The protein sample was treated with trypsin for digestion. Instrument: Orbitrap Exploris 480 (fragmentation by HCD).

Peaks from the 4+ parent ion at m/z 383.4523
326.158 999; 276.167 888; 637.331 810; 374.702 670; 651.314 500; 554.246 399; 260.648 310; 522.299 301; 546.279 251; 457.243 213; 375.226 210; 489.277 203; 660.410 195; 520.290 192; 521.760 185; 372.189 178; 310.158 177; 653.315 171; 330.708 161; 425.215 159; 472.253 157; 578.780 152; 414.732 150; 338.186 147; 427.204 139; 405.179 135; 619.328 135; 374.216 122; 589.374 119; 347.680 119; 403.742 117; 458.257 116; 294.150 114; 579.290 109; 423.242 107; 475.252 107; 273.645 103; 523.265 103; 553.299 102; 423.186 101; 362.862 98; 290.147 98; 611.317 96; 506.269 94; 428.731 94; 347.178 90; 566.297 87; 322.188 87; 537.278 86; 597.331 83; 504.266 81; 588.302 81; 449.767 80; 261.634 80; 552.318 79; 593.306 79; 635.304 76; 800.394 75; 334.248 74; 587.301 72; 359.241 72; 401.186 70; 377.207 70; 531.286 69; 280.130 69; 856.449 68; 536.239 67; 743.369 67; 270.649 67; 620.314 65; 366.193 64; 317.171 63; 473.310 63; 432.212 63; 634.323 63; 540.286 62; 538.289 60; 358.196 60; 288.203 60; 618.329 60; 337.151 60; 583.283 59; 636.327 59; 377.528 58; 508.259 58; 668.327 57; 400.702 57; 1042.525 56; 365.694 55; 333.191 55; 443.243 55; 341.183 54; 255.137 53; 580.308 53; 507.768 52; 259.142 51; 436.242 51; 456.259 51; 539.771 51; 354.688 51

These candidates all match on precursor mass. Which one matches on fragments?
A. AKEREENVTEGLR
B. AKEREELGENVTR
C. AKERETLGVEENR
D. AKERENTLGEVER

B, namely AKEREELGENVTR. Series b and y, matched ions: 3 for A, 11 for B, 3 for C and 0 for D.

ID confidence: secure
Labelled peaks: 259.142 y2-NH3, 276.167 y2, 365.694 y12^4+, 372.189 b6^2+, 428.731 b7^2+, 457.243 b8^2+, 472.253 y4-NH3, 489.277 y4, 521.760 b9^2+, 578.780 b10^2+, 593.306 y10-NH3^2+, 618.329 y5, 743.369 b6, 856.449 b7, 1042.525 b9